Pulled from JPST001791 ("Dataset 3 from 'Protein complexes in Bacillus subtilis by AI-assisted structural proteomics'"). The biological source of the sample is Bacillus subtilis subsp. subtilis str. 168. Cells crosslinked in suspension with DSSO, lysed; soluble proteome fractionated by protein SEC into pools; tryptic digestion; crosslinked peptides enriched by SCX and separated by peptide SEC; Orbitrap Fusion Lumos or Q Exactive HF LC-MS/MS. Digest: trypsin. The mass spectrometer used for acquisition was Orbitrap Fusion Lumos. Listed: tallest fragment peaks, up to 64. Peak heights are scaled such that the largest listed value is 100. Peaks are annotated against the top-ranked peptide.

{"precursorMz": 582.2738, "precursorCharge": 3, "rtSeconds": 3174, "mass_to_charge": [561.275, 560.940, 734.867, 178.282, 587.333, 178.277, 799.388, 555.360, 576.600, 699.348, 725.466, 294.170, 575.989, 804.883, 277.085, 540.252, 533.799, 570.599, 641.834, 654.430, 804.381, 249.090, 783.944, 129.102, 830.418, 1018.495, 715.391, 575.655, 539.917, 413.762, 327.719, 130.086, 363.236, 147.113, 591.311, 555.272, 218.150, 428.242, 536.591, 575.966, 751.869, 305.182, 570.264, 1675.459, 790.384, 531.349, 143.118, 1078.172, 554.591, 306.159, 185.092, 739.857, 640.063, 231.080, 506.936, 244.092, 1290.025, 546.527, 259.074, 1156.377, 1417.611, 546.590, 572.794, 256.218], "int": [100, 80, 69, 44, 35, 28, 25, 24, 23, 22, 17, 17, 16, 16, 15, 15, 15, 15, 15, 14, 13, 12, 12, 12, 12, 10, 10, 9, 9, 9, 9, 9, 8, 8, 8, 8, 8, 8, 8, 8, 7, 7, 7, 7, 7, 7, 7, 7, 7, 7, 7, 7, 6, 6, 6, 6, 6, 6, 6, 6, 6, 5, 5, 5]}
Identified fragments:
  147.113 y1
  218.150 y2
  305.182 y3
  531.349 y5
  533.799 y9^2
  591.311 y10^2
  641.834 y11^2
  699.348 y12^2
  734.867 y13^2
  799.388 y14^2
  277.085 b2
  129.102 y1-H2O
  130.086 y1-NH3
  790.384 y14-H2O^2
  259.074 b2-H2O
  249.090 a2
  560.940 precursor-CH4SO^3
  576.600 precursor-NH3^3
  561.275 precursor-CH4SO^3 M+1
Putative peptide: M(ox)EADTDTYRDLLSAK - very strong, 99%
Modified residues: oxidation on M1
Monoisotopic mass: 1743.7985 Da
Explained intensity: 47%
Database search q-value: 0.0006
Precursor neutral mass: 1743.800 Da
Probably co-isolated: RSIVVVATSDQPALMR (3+), giving y2 306.159, b5 555.360, y5 587.333, b6 654.430, y6 715.391, b7 725.466, y7 830.418, y9 1018.495